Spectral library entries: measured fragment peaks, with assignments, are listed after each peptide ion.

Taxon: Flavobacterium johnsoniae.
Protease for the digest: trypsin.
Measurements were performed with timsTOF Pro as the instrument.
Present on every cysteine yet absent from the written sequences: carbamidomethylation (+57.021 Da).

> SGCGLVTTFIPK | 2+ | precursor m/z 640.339
244.167	14	y2
292.101	13	?
305.090	16	b3
363.126	15	?
409.712	19	?
412.158	14	?
436.288	15	?
447.201	23	a5
449.205	18	?
464.261	13	?
475.204	25	b5
476.210	31	?
501.752	14	?
517.297	13	?
529.243	20	?
544.269	14	?
546.266	13	?
568.316	15	y10²⁺
568.811	20	?
577.317	14	?
585.829	14	?
600.278	13	?
606.283	38	?
606.369	15	?
615.084	26	?
616.318	18	?
631.832	13	parent-NH3²⁺
676.848	17	?
706.419	65	y6
732.417	13	?
786.096	14	?
786.421	17	?
805.480	100	y7
843.439	34	?
851.409	20	?
907.426	20	?
918.558	17	y8
976.594	30	?
1037.522	16	?
1073.548	16	?
Conf.: firm

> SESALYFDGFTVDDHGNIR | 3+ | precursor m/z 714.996
272.161	7	int(SAL)
286.101	11	b3-H2O
304.112	11	b3
311.136	3	int(YF)
357.139	19	b4-H2O
375.149	14	b4
435.222	3	int(SALY)
442.228	5	?
452.206	2	?
459.271	3	y4
460.238	3	a5
470.221	9	b5-H2O
483.189	2	int(YFDG)
488.234	14	b5
514.251	3	?
596.323	10	y5
602.255	3	?
606.281	4	?
623.302	6	a6
633.290	7	b6-H2O
636.972	3	?
651.295	6	b6
667.310	3	?
708.993	6	parent-H2O³⁺
711.353	5	y6
826.381	12	y7
876.413	3	y15-NH3²⁺
925.449	8	y8
1026.500	8	y9
1027.500	10	y9 M+1
1173.563	5	y10
1230.581	25	y11
1345.615	29	y12
1492.681	63	y13
1655.747	100	y14
1768.826	38	y15
1839.875	20	y16
1926.908	40	y17
1929.903	7	?
2126.968	6	?
Conf.: firm

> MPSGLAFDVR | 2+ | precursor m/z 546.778
228.181	6	?
243.143	6	?
250.116	7	?
259.147	4	?
268.127	5	?
272.122	5	?
274.184	12	y2
275.195	7	?
279.142	4	?
327.197	5	?
334.139	5	int(AFD)
374.162	4	?
389.212	4	y3
390.219	6	?
404.189	5	?
411.239	7	?
472.758	5	?
486.242	6	b5
488.238	4	?
529.764	5	?
532.282	6	?
536.283	26	y4
537.779	5	parent-H2O²⁺
574.304	10	?
579.284	6	?
587.344	5	?
591.271	8	?
591.658	5	?
607.318	75	y5
684.369	8	?
689.332	5	?
720.412	7	y6
777.427	56	y7
798.443	5	?
819.377	14	b8
846.455	10	y8-H2O
864.454	100	y8
946.490	5	?
961.511	80	y9
1092.550	29	parent
Conf.: firm